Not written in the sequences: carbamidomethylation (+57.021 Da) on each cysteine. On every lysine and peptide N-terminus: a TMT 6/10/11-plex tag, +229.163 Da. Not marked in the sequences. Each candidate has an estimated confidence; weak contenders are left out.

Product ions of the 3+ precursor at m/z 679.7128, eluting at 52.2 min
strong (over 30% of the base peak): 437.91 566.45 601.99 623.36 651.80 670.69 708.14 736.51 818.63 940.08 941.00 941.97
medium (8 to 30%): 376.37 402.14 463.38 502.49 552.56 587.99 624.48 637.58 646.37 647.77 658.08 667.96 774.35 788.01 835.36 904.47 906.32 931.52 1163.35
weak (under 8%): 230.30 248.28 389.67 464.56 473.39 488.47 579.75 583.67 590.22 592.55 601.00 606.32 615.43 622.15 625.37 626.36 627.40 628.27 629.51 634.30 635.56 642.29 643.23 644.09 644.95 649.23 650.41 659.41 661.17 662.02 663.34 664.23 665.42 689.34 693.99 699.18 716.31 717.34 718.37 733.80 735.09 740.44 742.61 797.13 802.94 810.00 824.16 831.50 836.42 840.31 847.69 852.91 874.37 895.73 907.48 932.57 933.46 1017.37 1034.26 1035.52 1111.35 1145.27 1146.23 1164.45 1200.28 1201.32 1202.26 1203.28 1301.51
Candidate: GDKDEQAVLCSK (high, 99%)
Chemical formula: C78[13C]12H152N19[15N]3O28S | Calculated mass: 2036.1181 Da | Precursor mass error: -0.7 ppm | Bonds covered: 9 of 11 | Protein: Sister chromatid cohesion protein DCC1 (DSCC1, Q9BVC3) | Residues: 66-77 | Order not fixed by the main ion series: G1-D2, K3-D4
What each peak is:
| m/z | ion |
|---|---|
| 376.37 | y1 |
| 402.14 | b2 |
| 437.91 | b4²⁺ |
| 463.38 | y2 |
| 464.56 | y2 M+1 |
| 502.49 | b5²⁺ |
| 566.45 | b6²⁺ |
| 601.99 | b7²⁺ |
| 623.36 | y3 |
| 624.48 | y3 M+1 |
| 651.80 | b8²⁺ |
| 708.14 | b9²⁺ |
| 736.51 | y4 |
| 788.01 | b10²⁺ |
| 818.63 | y10²⁺ |
| 831.50 | b11²⁺ |
| 835.36 | y5 |
| 836.42 | y5 M+1 |
| 874.37 | b4 |
| 906.32 | y6 |
| 907.48 | y6 M+1 |

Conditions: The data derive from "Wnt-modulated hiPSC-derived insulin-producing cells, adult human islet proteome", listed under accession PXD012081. Species sampled: Homo sapiens. Experimental condition: run type: fraction series; material: hiPSC-derived pancreatic endocrine cells and adult pancreatic islets (mixed in TMT pool); extract: basic pH reversed-phase peptide fraction. The peptides come from proteins digested with trypsin. Setup: Orbitrap Fusion, CID. MS2 resolution: low (0.5 m/z tolerance).